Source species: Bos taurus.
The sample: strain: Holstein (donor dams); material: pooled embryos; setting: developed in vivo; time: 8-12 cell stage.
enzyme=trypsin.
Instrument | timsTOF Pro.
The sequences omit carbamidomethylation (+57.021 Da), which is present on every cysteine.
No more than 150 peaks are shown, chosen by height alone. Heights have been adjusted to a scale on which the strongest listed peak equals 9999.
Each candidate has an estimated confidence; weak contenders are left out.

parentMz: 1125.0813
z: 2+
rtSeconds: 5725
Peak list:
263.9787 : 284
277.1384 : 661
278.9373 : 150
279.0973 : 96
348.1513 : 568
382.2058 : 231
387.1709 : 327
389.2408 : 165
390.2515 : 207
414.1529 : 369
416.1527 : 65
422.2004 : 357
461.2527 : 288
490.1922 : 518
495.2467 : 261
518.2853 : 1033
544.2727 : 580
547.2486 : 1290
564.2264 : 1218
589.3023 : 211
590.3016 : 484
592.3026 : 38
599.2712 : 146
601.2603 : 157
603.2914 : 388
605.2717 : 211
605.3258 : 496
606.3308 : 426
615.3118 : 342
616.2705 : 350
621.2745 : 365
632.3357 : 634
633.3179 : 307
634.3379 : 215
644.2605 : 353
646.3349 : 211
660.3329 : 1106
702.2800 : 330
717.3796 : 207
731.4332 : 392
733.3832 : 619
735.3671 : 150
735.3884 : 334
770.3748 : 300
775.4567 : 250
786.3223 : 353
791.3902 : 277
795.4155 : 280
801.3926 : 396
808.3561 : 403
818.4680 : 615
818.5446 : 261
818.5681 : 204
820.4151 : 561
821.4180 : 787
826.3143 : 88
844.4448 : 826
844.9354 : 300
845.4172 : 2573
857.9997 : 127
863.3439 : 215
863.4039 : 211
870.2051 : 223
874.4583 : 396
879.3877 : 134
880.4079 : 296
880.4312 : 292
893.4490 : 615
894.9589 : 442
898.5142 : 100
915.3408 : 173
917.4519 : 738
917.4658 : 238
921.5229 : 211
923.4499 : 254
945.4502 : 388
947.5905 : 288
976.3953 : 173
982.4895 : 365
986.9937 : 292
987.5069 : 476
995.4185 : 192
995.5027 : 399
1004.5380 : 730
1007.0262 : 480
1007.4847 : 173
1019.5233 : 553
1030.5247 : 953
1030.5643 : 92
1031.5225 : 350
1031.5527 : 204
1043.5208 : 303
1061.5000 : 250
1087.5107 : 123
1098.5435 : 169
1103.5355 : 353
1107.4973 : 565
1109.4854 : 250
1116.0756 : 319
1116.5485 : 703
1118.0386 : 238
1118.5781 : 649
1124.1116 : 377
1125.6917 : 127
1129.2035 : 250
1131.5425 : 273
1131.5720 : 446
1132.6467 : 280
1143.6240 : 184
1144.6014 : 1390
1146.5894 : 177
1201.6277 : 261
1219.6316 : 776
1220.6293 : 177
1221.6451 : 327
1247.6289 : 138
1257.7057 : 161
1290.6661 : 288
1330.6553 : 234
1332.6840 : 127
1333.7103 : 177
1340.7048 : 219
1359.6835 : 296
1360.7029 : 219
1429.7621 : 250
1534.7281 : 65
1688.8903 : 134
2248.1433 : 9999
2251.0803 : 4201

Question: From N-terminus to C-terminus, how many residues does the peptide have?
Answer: Residue count: 21.

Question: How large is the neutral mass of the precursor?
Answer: 2248.148 Da; that is (m/z − 1.00728) times 2.

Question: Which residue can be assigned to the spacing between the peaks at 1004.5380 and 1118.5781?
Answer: Taking the difference yields 114.0401, in agreement with asparagine (N), residue mass 114.0429.

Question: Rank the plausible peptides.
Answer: LQFEAAWALTNIASGASELTR 99%

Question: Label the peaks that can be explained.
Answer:
- 660.3329: b6
- 518.2853: y4
- 1030.5247: b9
- 1219.6316: y12
- 917.4519: b8
- 1004.5380: y10
- 1118.5781: y11
- 632.3357: a6
- 733.3832: y7
- 820.4151: y8
- 605.3258: y5
- 987.5069: y10-NH3
- 1131.5720: b10
- 995.5027: y19-H2O++
- 1031.5225: b9 isotope
- 1116.0756: parent-H2O++
- 795.4155: y15++
- 1201.6277: y12-H2O
- 1429.7621: b13
- 1340.7048: b12-H2O
- 589.3023: b5
- 1220.6293: y12 isotope

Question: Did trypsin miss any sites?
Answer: None.